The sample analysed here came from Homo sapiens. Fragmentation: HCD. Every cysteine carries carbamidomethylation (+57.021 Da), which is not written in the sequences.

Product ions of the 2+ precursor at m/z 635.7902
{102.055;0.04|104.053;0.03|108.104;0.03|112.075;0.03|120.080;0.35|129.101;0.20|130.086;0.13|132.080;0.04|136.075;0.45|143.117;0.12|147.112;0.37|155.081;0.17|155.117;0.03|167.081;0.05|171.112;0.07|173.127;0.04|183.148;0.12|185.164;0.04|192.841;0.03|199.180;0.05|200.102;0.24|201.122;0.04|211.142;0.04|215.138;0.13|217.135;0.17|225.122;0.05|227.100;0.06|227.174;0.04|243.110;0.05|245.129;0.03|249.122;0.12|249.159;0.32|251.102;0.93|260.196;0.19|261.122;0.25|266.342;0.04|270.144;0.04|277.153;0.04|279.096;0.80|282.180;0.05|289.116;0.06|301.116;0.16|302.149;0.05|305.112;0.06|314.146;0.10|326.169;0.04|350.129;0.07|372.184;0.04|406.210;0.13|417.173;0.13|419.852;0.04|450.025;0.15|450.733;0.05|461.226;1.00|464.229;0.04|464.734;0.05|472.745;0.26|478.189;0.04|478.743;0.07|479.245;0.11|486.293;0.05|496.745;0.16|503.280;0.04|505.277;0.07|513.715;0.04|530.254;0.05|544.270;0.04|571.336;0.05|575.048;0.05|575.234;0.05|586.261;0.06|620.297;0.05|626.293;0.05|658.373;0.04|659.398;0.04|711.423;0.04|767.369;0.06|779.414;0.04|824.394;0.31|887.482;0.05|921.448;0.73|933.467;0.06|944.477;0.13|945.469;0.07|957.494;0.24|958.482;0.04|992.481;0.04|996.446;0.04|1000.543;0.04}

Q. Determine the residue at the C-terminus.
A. Lysine (K).

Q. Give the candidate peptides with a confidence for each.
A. N(deam)YAPGFDVCVK [0.99]

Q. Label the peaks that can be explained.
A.
y1+: 147.11
y3+: 406.21
y4+: 505.28
y6+: 767.37
y7+: 824.39
y8+: 921.45
y8++: 461.23
y9+: 992.48
y9++: 496.75
b2+: 279.10
b3+: 350.13
y1-H2O+: 129.10
y1-NH3+: 130.09
a2+: 251.10
internal-PG: 155.08
internal-PGF: 302.15
internal-PGFD: 417.17
immonium F: 120.08
immonium Y: 136.08